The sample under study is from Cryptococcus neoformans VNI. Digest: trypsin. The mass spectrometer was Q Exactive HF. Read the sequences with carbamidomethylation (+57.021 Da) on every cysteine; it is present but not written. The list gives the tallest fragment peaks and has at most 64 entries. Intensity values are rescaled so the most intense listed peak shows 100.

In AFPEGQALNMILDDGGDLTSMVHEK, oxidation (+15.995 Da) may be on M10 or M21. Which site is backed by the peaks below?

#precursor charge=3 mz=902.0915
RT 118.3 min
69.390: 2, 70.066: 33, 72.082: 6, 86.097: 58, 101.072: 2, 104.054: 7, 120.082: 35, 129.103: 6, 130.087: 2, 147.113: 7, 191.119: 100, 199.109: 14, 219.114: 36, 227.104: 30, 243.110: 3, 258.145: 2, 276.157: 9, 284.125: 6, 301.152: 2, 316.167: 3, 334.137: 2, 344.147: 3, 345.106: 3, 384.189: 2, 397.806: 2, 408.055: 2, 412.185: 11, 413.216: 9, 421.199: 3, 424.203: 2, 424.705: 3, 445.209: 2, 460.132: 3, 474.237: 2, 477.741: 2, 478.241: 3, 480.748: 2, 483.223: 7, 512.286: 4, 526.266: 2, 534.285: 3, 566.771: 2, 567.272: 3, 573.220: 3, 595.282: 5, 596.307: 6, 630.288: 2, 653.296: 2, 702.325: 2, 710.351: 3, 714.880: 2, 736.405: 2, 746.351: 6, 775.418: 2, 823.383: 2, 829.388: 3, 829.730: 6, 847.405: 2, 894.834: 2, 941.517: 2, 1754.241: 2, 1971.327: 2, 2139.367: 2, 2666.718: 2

Looking at y8++ at 480.748, y11++ at 595.282 and y6 at 746.351, the match is with M21, not with M10. Answer: M21 (AFPEGQALNMILDDGGDLTSM[Oxidation]VHEK).

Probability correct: 99%
Fragment matches: y1 at 147.113 | y2 at 276.157 | y3 at 413.216 | y4 at 512.286 | y6 at 746.351 | y7 at 847.405 | y7++ at 424.203 | y8++ at 480.748 | y10++ at 566.771 | y11++ at 595.282 | b2 at 219.114 | b3 at 316.167 | b4 at 445.209 | b6 at 630.288 | y1-H2O at 129.103 | y1-NH3 at 130.087 | y2-H2O at 258.145 | y7-H2O at 829.388 | a2 at 191.119 | PE-CO internal at 199.109 | PE internal at 227.104 | PEG internal at 284.125 | LDD internal at 344.147 | DDGG internal at 345.106 | PEGQ internal at 412.185 | PEGQA internal at 483.223 | PEGQAL internal at 596.307 | Imm-P at 70.066 | Imm-V at 72.082 | Imm-L/I at 86.097 | Imm-Q at 101.072 | Imm-M at 104.054 | Imm-F at 120.082